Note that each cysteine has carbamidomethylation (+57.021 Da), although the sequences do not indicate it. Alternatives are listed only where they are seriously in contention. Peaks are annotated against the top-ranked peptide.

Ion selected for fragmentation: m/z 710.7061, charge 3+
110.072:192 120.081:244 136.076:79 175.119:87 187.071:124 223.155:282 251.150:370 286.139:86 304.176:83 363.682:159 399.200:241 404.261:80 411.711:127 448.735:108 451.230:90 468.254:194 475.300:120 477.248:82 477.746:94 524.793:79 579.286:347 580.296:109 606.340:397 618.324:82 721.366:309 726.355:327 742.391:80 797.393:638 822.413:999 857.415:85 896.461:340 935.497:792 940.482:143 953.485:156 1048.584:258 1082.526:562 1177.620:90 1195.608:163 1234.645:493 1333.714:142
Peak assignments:
- H immonium, 110.072
- F immonium, 120.081
- int. GE, 187.071
- a2, 223.155
- b2, 251.150
- int. VGE, 286.139
- b3-H2O, 304.176
- b6++, 363.682
- b7++, 399.200
- y7++, 411.711
- b8++, 448.735
- b4, 451.230
- y8++, 468.254
- b9++, 477.248
- b9++ 13C, 477.746
- y9++, 524.793
- b5, 579.286
- y10-H2O++, 580.296
- y5, 606.340
- y6, 721.366
- b6, 726.355
- b7, 797.393
- y7, 822.413
- b8, 896.461
- y8, 935.497
- y17++, 940.482
- b9, 953.485
- y9, 1048.584
- b10, 1082.526
- y10, 1177.620
- b11, 1195.608
- y11, 1234.645
- y12, 1333.714
Suggested sequence: HLAEQFAVGEIITDMAKKE
Estimated confidence: 90%
Modifications: none | Molecular formula: C94H152N24O30S | Monoisotopic mass: 2129.0827 Da | Matched intensity: 94% | Cleavages seen: 12 of 18 | Protein's organism: Homo sapiens | Order not fixed by the main ion series: H1-L2, A3-E4, M15-E19

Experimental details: organism=Homo sapiens. Precursors were fragmented using HCD.